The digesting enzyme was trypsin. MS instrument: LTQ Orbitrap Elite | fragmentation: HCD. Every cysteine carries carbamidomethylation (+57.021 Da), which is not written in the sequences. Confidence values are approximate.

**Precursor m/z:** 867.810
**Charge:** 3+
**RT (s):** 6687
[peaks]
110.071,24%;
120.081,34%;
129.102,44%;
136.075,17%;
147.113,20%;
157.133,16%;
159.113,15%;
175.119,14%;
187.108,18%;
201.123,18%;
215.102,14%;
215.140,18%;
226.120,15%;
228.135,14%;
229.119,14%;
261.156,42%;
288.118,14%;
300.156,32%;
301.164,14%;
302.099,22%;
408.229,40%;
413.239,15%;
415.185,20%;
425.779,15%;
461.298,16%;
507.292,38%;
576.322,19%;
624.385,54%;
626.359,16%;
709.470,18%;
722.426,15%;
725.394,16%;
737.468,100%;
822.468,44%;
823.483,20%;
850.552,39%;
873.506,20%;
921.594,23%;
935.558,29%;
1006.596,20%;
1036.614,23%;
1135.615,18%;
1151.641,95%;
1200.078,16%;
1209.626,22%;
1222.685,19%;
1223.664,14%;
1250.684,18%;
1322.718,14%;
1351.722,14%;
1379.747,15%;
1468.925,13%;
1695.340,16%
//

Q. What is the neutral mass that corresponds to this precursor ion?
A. 2600.408 Da, from (m/z − 1.00728) × 3.

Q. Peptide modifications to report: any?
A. No, nothing to report.

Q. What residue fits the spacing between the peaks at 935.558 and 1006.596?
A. Gap 71.038: alanine (A), residue mass 71.037.

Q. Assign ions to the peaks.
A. 147.113 y1 +K, 261.156 y2 +N, 408.229 y3 +F, 507.292 y4 +V, 822.468 y7 +TTL, 935.558 y8 +L, 1006.596 y9 +A, 1222.685 y11 +SE, 1351.722 y12 +E, 301.164 b3 +SGR, 624.385 b6 +PLL, 737.468 b7 +I, 850.552 b8 +I, 425.779 b8(2+), 921.594 b9 +A, 461.298 b9(2+), 1036.614 b10 +D, 1151.641 b11 +D, 576.322 b11(2+), 1379.747 b13 +VE, 129.102 y1-H2O, 725.394 b14-NH3(2+), 709.470 a7, 187.108 internal DV-CO, 201.123 internal VE-CO, 215.102 internal DV, 215.140 internal LT, 229.119 internal VE, 288.118 internal SEA, 300.156 internal IAD, 302.099 internal ADD, 413.239 internal IIAD, 415.185 internal IADD, 120.081 Imm-F

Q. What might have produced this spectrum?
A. SGRPLLIIADDVESEALTTLVFNK, secure, 99%

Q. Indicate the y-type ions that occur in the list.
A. y1, y2, y3, y4, y7, y8, y9, y11 and y12.

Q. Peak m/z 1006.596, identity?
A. What appears at m/z 1006.596 is y9, namely the last 9 residues (ALTTLVFNK), charge 1+.

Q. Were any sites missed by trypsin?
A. Zero.

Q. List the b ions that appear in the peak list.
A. b3, b6, b7, b8, b9, b10, b11 and b13.